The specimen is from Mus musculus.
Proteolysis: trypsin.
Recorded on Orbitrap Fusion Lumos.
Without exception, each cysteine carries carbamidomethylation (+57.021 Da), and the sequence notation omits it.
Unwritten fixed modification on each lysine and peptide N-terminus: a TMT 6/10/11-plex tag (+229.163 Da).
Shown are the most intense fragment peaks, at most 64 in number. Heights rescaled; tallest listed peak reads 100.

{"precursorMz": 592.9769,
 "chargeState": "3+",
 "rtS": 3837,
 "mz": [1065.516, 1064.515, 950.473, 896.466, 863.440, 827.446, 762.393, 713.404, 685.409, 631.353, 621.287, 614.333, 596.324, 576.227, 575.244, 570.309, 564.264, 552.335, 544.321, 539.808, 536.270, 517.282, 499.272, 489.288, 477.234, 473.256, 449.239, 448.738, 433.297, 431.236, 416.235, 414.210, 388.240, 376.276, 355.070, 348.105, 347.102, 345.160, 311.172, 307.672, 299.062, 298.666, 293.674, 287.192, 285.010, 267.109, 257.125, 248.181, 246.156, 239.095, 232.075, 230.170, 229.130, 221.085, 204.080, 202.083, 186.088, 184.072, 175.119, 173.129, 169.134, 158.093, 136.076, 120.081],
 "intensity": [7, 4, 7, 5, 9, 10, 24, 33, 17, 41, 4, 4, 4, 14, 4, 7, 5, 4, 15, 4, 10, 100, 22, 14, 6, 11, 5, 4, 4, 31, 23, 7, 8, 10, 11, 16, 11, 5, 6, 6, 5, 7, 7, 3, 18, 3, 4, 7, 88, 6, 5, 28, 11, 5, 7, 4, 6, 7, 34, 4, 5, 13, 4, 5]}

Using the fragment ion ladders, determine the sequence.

The precursor has m/z 592.9769 and charge 3+, which gives a neutral mass of 1775.909 Da.

y series, read from the C-terminus, starting from water plus a proton (19.018):
y1 175.119: +156.101 = R
y2 246.156: +71.037 = A
y4 431.236: +185.080 = tentatively A + N, or G + Q, order unknown
y5 544.321: +113.085 = L/I
y6 631.353: +87.032 = S
y7 762.393: +131.040 = M
y8 863.440: +101.047 = T
y9 950.473: +87.033 = S
y10 1064.515: +114.042 = N
Step from the final y ion to the whole peptide (MH+): 712.40 = a gap of unknown composition

Stepping through the b ions from the N-terminus, beginning from a proton (1.007):
b1 287.192: +286.185 = G with the terminal +229.16
b2 416.235: +129.043 = E
b3 517.282: +101.047 = T
b4 614.333: +97.051 = P
b5 713.404: +99.071 = V
b6 827.446: +114.042 = N

Reading, N- to C-terminus: GETPVNSTMSL<185.080>AR (unresolved stretches are given as masses). Mass does not tell L from I, so L stands for either.

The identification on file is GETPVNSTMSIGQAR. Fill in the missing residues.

185.080 = GQ (calculated 185.080)
Its calculated mass is 1775.904 Da, and the precursor gives 1775.909.

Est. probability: 99%
Assignments: y1 175.119, y2 246.156, y4 431.236, y5 544.321, y6 631.353, y7 762.393, y8 863.440, y9 950.473, y10 1064.515, b1 287.192, b2 416.235, b3 517.282, b4 614.333, b5 713.404, b6 827.446, y1-17 158.093, y2-17 229.130, y4-17 414.210, b3-18 499.272, b4-18 596.324, b7-18 896.466, a2 388.240, a3 489.288, a5 685.409, internal-NS-18 184.072, internal-GQ 186.088, internal-NS 202.083, internal-GQA 257.125, internal-PVN 311.172, intact tag 230.170